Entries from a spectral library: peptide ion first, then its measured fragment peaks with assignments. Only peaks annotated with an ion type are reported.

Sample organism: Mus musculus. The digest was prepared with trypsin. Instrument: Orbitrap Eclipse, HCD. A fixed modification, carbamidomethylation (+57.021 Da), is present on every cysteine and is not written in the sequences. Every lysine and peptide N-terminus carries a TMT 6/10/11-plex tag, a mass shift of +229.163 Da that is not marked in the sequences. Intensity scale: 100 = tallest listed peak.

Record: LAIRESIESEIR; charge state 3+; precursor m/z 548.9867
112.087	8	imm. R-NH3
158.092	21	y1-NH3
175.119	100	y1
217.082	9	internal ES
230.170	78	intact tag
271.176	29	y2-NH3
288.203	100	y2
315.259	12	a1
342.242	10	b4^2
343.254	24	b1
414.291	47	b2
450.279	7	b6^2
504.277	28	y4
527.375	23	b3
571.342	40	b8^2
605.853	13	b9-H2O^2
614.858	24	b9^2
615.310	8	y5-H2O
633.320	30	y5
651.854	9	y11^2
666.450	20	b4-NH3
670.376	9	b10-H2O^2
679.379	48	b10^2
746.407	16	y6
795.491	14	b5-NH3
833.435	22	y7
882.524	17	b6-NH3
962.477	23	y8
1101.552	9	y9-NH3
Certainty: confident, 99%

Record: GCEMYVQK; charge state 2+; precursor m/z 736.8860
133.043	3	imm. C(cam)
136.076	6	imm. Y
230.170	100	intact tag
259.197	5	a1
287.192	11	b1
290.080	5	internal CE
376.276	26	y1
419.227	16	a2
421.121	5	internal CEM
447.222	15	b2
486.324	3	y2-H2O
487.307	6	y2-NH3
504.334	19	y2
548.270	25	a3
576.265	51	b3
603.402	11	y3
679.310	17	a4
707.305	46	b4
766.465	9	y4
842.373	29	a5
870.368	41	b5
897.505	5	y5
941.441	6	a6
969.436	14	b6
1026.547	2	y6
1097.494	5	b7
Certainty: confident, 99%

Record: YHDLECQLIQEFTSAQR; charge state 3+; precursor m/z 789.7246
110.071	20	imm. H
120.081	13	imm. F
133.043	15	imm. C(cam)
175.119	25	y1
230.170	59	intact tag
265.650	19	b2^2
286.151	12	y2-NH3
323.163	78	b3^2
379.706	33	b4^2
393.234	22	b1
444.227	60	b5^2
461.247	17	y4
515.266	10	internal CQLI
524.242	31	b6^2
530.292	24	b2
562.295	21	y5
588.271	26	b7^2
645.319	100	b3
709.363	39	y6
758.404	31	b4
838.405	35	y7
887.446	59	b5
949.440	21	y8-NH3
966.463	65	y8
1047.476	15	b6
1079.547	43	y9
1175.535	15	b7
1192.631	14	y10
Certainty: confident, 99%